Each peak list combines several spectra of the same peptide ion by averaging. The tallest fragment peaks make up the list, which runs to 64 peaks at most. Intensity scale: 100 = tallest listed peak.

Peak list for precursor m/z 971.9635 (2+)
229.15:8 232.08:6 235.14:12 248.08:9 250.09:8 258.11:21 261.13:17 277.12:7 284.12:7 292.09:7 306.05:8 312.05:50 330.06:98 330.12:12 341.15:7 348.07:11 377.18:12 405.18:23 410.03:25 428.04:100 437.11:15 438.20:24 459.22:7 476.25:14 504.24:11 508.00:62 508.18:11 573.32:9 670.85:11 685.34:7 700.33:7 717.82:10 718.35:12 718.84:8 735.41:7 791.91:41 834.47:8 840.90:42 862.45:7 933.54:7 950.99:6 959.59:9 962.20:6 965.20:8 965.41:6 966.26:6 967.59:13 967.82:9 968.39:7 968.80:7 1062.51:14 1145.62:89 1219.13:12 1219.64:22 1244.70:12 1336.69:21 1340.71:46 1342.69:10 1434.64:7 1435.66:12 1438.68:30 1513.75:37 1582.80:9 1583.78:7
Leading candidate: YVPS(+79.97)GDVPDVVQEAFIK
Est. probability: 0.99
Mods: phosphorylation on S4
Chemical formula: C86H132N19O30P
Protein's organism: Escherichia coli
What each peak is: y6 = 735.41 | y7 = 834.47 | y8 = 933.54 | y10 = 1145.62 | y10^2+ = 573.32 | y11 = 1244.70 | y15^2+ = 840.90 | y12-NH3 = 1342.69 | y15-H3PO4 = 1582.80 | y15-H3PO4^2+ = 791.91 | b7-H3PO4 = 700.33 | b14-H3PO4 = 1438.68 | a2 = 235.14 | internal PS(+79.97)GD = 437.11 | y15-H3PO4 isotope = 1583.78

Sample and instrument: The sample was obtained from Escherichia coli. Fragmentation mode: HCD.